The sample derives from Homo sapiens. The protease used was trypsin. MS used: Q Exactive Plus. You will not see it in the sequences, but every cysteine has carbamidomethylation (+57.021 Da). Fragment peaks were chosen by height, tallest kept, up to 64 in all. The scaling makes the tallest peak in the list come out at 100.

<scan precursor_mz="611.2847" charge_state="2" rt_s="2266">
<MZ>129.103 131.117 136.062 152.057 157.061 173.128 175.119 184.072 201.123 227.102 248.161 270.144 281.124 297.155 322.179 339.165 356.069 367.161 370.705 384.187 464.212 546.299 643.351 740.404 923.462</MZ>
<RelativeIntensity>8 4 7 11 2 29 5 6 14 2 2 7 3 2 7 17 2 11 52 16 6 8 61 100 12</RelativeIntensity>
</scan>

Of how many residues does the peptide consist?
Number of residues: 11.

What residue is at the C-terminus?
The residue is arginine (R).

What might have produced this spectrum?
SIS(+79.97)NPPGSNLR
Estimated probability: 0.99

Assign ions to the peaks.
y7 at 740.404, y6 at 643.351, y7++ at 370.705, a2 at 173.128, internal PPGS at 339.165, b4-H3PO4 at 384.187, b2 at 201.123, y9-H3PO4 at 923.462, y5 at 546.299, b3-H3PO4 at 270.144, y6++ at 322.179, y1 at 175.119

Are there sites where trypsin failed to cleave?
There are none.

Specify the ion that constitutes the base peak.
The signal at m/z 740.404 is annotated y7: the last 7 residues (PPGSNLR), charge 1+.

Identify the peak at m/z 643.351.
You are looking at y6 at m/z 643.351, which corresponds to the last 6 residues (PGSNLR), charge 1+.